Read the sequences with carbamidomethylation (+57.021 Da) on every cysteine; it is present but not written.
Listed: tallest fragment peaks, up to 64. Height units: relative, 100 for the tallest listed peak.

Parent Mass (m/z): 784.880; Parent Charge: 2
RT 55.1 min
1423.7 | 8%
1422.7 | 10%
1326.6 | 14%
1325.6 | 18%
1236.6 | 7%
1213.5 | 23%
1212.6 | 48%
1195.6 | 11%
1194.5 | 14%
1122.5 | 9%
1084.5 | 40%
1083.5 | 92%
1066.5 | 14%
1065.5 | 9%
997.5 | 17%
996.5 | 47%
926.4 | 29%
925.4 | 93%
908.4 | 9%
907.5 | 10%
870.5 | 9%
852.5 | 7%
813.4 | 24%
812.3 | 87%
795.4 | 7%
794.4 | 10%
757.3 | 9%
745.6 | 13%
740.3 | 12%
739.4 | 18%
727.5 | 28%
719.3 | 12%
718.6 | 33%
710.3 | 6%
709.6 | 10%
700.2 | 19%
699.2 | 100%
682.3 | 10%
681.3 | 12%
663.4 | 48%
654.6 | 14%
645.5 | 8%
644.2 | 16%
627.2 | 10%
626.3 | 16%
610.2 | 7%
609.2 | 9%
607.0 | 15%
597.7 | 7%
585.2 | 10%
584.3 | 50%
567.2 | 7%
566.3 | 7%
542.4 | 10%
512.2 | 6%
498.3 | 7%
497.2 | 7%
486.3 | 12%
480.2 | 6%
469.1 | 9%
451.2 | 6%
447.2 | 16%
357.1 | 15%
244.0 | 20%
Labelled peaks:
m/z 447.2: y4
m/z 584.3: y5 +H
m/z 699.2: y6 +D
m/z 812.3: y7 +I
m/z 925.4: y8 +L
m/z 996.5: y9 +A
m/z 1083.5: y10 +S
m/z 542.4: y10^2
m/z 1212.6: y11 +E
m/z 607.0: y11^2
m/z 1325.6: y12 +L
m/z 663.4: y12^2
m/z 727.5: y13^2 +Q
m/z 244.0: b2 +DQ
m/z 357.1: b3 +L
m/z 486.3: b4 +E
m/z 644.2: b6 +SA
m/z 757.3: b7 +L
m/z 870.5: b8 +I
m/z 1122.5: b10 +DH
m/z 1236.6: b11 +N
m/z 1422.7: b13 +GE
m/z 566.3: y5-H2O
m/z 567.2: y5-NH3
m/z 681.3: y6-H2O
m/z 907.5: y8-H2O
m/z 1065.5: y10-H2O
m/z 1066.5: y10-NH3
m/z 1194.5: y11-H2O
m/z 597.7: y11-H2O^2
m/z 469.1: b4-NH3
m/z 626.3: b6-H2O
m/z 739.4: b7-H2O
m/z 852.5: b8-H2O
m/z 585.2: y5 iso1
m/z 700.2: y6 iso1
m/z 813.4: y7 iso1
m/z 926.4: y8 iso1
m/z 997.5: y9 iso1
m/z 1084.5: y10 iso1
m/z 1195.6: y11-H2O iso1
m/z 1213.5: y11 iso1
m/z 1326.6: y12 iso1
m/z 1423.7: b13 iso1
Sequence: DQLESALIDHNGEK
Conf.: near certain, 99%
Alternative assignments: nothing close
Modified residues: none; Calculated mass: 1567.7478 Da; Matched intensity: 84%; Cleavages seen: 12 of 13; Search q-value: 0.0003; Source protein: Thioredoxin reductase (trxB, Q601C1); Position in protein: 211-224; Protein's organism: Mesomycoplasma hyopneumoniae; Neutral mass: 1567.745 Da; Order not fixed by the main ion series: G12-E13

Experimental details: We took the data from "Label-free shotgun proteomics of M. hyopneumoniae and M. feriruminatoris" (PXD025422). Organisms in this study: Mesomycoplasma hyopneumoniae 232 and Mycoplasma feriruminatoris. Conditions of this sample: strain: 232; material: cells; medium: Hayflick medium without glucose with 0.5% sodium pyruvate; time: 48 h growth. The peptides result from digestion with trypsin. Tandem mass spectra were obtained on LTQ Orbitrap Velos by means of CID fragmentation. The fragment scans are low resolution (about ±0.5 m/z).